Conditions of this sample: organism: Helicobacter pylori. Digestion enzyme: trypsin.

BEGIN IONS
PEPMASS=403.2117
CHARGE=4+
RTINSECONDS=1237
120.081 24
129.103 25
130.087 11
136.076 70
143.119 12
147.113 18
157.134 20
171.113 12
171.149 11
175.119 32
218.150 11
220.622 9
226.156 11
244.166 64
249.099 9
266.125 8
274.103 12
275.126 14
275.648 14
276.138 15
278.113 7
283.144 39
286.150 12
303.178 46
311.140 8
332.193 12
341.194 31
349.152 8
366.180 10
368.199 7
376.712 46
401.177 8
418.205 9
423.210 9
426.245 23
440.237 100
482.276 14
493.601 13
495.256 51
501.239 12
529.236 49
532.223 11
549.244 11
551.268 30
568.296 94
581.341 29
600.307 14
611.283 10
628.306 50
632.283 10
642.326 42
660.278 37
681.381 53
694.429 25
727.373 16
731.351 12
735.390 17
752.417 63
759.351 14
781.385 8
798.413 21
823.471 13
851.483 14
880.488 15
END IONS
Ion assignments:
m/z 175.119: y1 +R
m/z 303.178: y2 +Q
m/z 440.237: y3 +H
m/z 220.622: y3^2
m/z 568.296: y4 +Q
m/z 681.381: y5 +L
m/z 341.194: y5^2
m/z 752.417: y6 +A
m/z 376.712: y6^2
m/z 851.483: y7 +V
m/z 426.245: y7^2
m/z 493.601: y12^3
m/z 532.223: b4
m/z 660.278: b5 +Q
m/z 759.351: b6 +V
m/z 286.150: y2-17
m/z 423.210: y3-17
m/z 551.268: y4-17
m/z 276.138: y4-17^2
m/z 735.390: y6-17
m/z 368.199: y6-17^2
m/z 632.283: a5
m/z 731.351: a6
m/z 143.119: internal VA-28
m/z 171.113: internal VA
m/z 266.125: internal QH
m/z 401.177: internal DRE
m/z 529.236: internal DREQ
Likeliest peptide: MDREQVVALQHQR (0.99)
Mods: none
Calculated mass: 1608.8155 Da
Precursor error: +1.4 ppm
Share of listed intensity explained: 52%
Cleavages seen: 10 of 12
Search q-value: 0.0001
Stretches of unproven order: D2-E4